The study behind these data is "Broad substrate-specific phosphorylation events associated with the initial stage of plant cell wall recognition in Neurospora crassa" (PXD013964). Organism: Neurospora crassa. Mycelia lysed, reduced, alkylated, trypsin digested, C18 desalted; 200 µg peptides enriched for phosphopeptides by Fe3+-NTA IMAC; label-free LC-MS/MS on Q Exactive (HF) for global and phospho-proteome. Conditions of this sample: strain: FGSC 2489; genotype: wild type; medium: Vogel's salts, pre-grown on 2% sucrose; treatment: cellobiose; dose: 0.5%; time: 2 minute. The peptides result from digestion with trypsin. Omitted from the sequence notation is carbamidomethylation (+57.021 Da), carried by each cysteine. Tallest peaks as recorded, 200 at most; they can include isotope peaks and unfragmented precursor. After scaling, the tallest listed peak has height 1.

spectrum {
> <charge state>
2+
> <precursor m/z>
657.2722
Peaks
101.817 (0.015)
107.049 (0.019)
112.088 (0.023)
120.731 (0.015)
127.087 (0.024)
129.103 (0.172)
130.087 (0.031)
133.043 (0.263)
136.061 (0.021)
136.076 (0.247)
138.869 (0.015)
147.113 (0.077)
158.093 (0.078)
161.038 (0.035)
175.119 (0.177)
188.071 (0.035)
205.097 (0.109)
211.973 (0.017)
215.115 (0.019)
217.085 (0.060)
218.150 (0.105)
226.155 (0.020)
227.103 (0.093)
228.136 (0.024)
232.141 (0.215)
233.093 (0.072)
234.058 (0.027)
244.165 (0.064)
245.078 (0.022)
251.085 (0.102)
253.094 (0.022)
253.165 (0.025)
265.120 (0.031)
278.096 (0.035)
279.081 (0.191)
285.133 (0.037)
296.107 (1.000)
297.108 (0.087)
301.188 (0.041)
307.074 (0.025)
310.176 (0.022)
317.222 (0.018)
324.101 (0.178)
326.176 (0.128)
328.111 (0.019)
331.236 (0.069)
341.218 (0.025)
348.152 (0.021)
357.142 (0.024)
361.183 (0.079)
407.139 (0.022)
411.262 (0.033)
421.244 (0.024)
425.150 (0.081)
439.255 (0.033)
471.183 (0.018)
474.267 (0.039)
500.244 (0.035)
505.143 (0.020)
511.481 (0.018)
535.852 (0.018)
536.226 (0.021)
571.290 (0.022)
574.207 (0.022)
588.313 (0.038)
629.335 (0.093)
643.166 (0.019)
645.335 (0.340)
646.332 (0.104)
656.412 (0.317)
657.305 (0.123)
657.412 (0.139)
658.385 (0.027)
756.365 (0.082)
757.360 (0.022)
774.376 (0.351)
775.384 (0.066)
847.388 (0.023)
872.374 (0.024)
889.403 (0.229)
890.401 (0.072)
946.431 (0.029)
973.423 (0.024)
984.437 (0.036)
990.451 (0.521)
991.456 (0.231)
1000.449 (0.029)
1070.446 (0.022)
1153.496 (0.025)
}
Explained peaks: 112.088 [Imm-R-NH3] | 133.043 [a1+] | 136.076 [Imm-Y] | 158.093 [y1-NH3+] | 175.119 [y1+] | 215.115 [y2-NH3+] | 228.136 [int NL] | 232.141 [y2+] | 245.078 [int DE] | 265.120 [int YT] | 296.107 [a2+] | 297.108 [a2+ iso1] | 324.101 [b2+] | 361.183 [y3+] | 407.139 [b3-H2O+] | 425.150 [b3+] | 474.267 [y4+] | 571.290 [y5-NH3+] | 588.313 [y5+] | 645.335 [y6+] | 756.365 [y7-H2O+] | 774.376 [y7+] | 775.384 [y7+ iso1] | 872.374 [y8-NH3+] | 889.403 [y8+] | 890.401 [y8+ iso1] | 973.423 [y9-NH3+] | 990.451 [y9+] | 991.456 [y9+ iso1]
Likeliest peptide: CYTDEGNLEGR (very high, 99%)
Mods: only the fixed ones | Elemental formula: C52H80N16O22S | Theoretical neutral mass: 1312.5354 Da | Explained intensity: 60% | Bonds covered: 9 of 10 | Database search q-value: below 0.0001 | From protein: methionine--tRNA ligase (NCU07451, Q7SF04) | Location: 305-315 | Precursor neutral mass: 1312.530 Da | Stretches of unproven order: C1-Y2